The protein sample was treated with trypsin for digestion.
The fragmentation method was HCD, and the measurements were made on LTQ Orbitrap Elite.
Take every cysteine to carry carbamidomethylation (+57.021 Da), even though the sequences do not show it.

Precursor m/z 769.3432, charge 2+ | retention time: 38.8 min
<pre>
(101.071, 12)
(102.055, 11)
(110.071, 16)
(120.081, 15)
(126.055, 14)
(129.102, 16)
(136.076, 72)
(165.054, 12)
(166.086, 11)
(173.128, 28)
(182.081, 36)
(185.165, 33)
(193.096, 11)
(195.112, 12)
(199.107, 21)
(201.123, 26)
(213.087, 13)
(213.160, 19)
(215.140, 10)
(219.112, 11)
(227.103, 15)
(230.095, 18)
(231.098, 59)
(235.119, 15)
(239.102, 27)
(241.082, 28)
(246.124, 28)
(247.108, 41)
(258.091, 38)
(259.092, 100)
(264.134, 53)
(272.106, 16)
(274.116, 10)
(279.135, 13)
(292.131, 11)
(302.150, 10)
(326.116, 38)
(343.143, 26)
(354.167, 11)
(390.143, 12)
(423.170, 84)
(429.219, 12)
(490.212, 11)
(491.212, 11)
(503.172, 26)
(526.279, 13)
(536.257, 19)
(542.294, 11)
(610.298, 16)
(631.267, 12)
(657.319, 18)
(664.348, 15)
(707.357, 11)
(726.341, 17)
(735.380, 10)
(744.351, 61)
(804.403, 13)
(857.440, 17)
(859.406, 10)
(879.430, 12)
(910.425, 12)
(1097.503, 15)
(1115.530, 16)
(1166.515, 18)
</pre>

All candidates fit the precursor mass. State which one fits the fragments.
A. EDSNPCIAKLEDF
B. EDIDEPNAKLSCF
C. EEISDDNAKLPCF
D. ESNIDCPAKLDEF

C.

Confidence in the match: very high
What each peak is:
m/z 166.086: y1
m/z 326.116: y2
m/z 423.170: y3
m/z 536.257: y4
m/z 664.348: y5
m/z 735.380: y6
m/z 1166.515: y10
m/z 259.092: b2
m/z 1115.530: b10
m/z 241.082: b2-H2O
m/z 354.167: b3-H2O
m/z 1097.503: b10-H2O
m/z 102.055: a1
m/z 231.098: a2
m/z 120.081: Imm-F